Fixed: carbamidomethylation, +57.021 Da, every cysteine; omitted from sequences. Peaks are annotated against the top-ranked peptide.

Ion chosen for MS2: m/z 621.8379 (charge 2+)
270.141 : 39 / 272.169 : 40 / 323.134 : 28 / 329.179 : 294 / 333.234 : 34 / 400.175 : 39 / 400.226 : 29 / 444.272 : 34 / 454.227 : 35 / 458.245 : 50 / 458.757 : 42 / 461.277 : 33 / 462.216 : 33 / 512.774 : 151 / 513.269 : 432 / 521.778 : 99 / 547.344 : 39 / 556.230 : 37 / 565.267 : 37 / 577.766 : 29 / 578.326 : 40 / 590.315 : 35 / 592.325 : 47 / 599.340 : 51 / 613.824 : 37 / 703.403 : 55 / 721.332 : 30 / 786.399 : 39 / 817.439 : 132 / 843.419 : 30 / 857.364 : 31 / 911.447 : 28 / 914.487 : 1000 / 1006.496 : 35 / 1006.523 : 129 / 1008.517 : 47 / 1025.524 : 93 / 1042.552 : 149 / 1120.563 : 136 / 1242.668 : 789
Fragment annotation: 329.18 -> b3, 400.23 -> y7-18(2+), 454.23 -> int(PNLE), 461.28 -> y4, 512.77 -> y9-18(2+), 513.27 -> y9-17(2+), 521.78 -> y9(2+), 578.33 -> y10(2+), 590.32 -> y5, 703.40 -> y6, 817.44 -> y7, 911.45 -> b8, 914.49 -> y8, 1025.52 -> y9-17, 1042.55 -> y9, 1242.67 -> p
Putative peptide: SIQPNLEEGKK
How sure: very strong
Modified residues: none
Elemental formula: C53H91N15O19
Theoretical neutral mass: 1241.6616 Da
Mass error: -0.3 ppm
Matched intensity: 76%
Backbone bonds with an ion: 8 of 10

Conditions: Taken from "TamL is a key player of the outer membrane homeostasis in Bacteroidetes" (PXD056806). The sample was sourced from Flavobacterium johnsoniae. Experimental condition: medium: CYE medium. Digestion protease: trypsin. Mass spectrometer used: timsTOF Pro.